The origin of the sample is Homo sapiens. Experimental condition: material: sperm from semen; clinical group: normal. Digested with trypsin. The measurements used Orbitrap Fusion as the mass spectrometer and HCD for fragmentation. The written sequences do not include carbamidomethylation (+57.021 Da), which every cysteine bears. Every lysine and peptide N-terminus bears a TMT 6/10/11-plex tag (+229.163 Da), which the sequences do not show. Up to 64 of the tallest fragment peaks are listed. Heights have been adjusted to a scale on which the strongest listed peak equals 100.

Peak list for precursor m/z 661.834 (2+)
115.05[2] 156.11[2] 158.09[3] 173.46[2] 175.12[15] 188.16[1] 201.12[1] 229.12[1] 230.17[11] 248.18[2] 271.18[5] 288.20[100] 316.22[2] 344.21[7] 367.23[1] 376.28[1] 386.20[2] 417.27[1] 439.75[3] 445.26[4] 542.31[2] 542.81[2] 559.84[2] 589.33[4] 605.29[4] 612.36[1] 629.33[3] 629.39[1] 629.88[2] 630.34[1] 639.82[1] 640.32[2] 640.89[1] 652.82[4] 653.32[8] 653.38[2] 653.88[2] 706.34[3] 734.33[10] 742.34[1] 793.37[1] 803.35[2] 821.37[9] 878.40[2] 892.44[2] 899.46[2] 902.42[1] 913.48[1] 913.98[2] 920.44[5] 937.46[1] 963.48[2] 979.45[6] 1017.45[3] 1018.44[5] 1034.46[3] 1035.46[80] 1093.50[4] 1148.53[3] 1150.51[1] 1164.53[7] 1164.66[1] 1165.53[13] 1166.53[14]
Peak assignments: {"175.12": "y1 +R", "288.20": "y2 +L", "589.33": "y5 +SVD", "878.40": "y7 +CE", "979.45": "y8 +T", "344.21": "b1 +N", "445.26": "b2 +T", "605.29": "b3 +C", "734.33": "b4 +E", "821.37": "b5 +S", "920.44": "b6 +V", "1035.46": "b7 +D", "158.09": "y1-NH3", "271.18": "y2-NH3", "386.20": "y3-NH3", "803.35": "b5-H2O", "902.42": "b6-H2O", "1017.45": "b7-H2O", "1018.44": "b7-NH3", "316.22": "a1", "417.27": "a2", "706.34": "a4", "793.37": "a5", "892.44": "a6", "652.82": "parent-H2O++", "653.32": "parent-NH3++", "201.12": "int DL-CO", "229.12": "int DL", "230.17": "intact tag"}
Candidates: {"NTCESVDLR": "confident"}
Chemical formula: C50[13C]4H92N15[15N]O20S; Calculated monoisotopic mass: 1321.6499 Da; Share of listed intensity explained: 76%; Backbone bonds with an ion: 8 of 8; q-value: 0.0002; Protein match: Leucine-rich repeat transmembrane protein CCDC168 (CCDC168, Q8NDH2); Location: 6740-6748; Measured neutral mass: 1321.653 Da